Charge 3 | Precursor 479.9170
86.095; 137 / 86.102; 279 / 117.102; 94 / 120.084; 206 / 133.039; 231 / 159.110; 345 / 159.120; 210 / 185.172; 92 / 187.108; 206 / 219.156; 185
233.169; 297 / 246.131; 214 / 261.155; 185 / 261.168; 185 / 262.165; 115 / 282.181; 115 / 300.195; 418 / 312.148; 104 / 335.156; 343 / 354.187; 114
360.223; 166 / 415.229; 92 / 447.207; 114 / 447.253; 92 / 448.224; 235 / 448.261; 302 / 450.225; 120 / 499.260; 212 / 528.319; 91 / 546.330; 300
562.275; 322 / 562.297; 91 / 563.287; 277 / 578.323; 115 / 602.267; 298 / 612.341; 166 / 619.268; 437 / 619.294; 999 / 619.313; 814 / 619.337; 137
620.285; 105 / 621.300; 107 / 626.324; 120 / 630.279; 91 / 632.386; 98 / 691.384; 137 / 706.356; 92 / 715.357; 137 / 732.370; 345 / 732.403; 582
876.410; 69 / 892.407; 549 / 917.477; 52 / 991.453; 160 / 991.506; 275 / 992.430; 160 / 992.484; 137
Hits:
* SVLFVC[Carbamidomethyl]LGNIC[Carbamidomethyl]R, 0.99
Modified residues: carbamidomethylation on C6 and carbamidomethylation on C11; Calculated monoisotopic mass: 1436.7268 Da; Precursor mass error: +1.6 ppm; Intensity explained: 40%; Bond coverage: 8 of 11; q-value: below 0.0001; Stretches of unproven order: S1-V2, N9-I10, C11-R12
Explained peaks:
mz,ion
86.10,imm. L/I
120.08,imm. F
159.11,a2
187.11,b2
282.18,b3-H2O
300.20,b3
335.16,y2
447.25,b4
528.32,b5-H2O
546.33,b5
562.28,y4
602.27,y5-NH3
619.29,y5
626.32,y10²⁺
706.36,b6
715.36,y6-NH3
732.37,y6
892.41,y7

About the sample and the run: Organism: Homo sapiens. Proteins were proteolysed with trypsin. Instrument used: TripleTOF 5600.